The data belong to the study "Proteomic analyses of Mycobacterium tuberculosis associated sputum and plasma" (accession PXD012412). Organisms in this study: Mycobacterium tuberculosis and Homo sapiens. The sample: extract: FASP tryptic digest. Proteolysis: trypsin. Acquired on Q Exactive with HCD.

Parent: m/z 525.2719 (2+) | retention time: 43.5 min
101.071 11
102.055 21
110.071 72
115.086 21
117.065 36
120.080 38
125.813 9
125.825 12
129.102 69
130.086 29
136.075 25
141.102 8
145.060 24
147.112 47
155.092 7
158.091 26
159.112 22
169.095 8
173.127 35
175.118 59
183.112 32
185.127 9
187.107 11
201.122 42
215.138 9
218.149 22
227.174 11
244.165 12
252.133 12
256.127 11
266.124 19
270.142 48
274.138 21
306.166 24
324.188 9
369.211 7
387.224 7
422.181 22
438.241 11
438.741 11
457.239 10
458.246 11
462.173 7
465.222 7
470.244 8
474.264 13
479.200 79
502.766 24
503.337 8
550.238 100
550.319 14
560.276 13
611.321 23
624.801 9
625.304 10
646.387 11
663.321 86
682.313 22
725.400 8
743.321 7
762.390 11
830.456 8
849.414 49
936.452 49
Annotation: 117.065 [int(GS-CO)] | 145.060 [int(GS)] | 158.091 [y1-NH3] | 159.112 [int(SV-CO)] | 169.095 [int(SV-H2O)] | 173.127 [a2] | 175.118 [y1] | 183.112 [b2-H2O] | 185.127 [int(LA)] | 187.107 [int(SV)] | 201.122 [b2] | 256.127 [int(SSV-H2O)] | 270.142 [b3-H2O] | 274.138 [int(SSV)] | 369.211 [b4-H2O] | 387.224 [b4] | 422.181 [y4] | 462.173 [y5-NH3] | 479.200 [y5] | 550.238 [y6] | 663.321 [y7] | 762.390 [y8] | 849.414 [y9] | 936.452 [y10]
First choice: ISSVLAGGSCR
ID confidence: 99%
Other possibilities: n/a
Elemental formula: C42H76N14O15S
Calculated monoisotopic mass: 1048.5335 Da
Precursor error: -4.1 ppm
Matched intensity: 53%
Bond coverage: 8 of 10
Neutral mass: 1048.529 Da
Order not fixed by the main ion series: G8-C10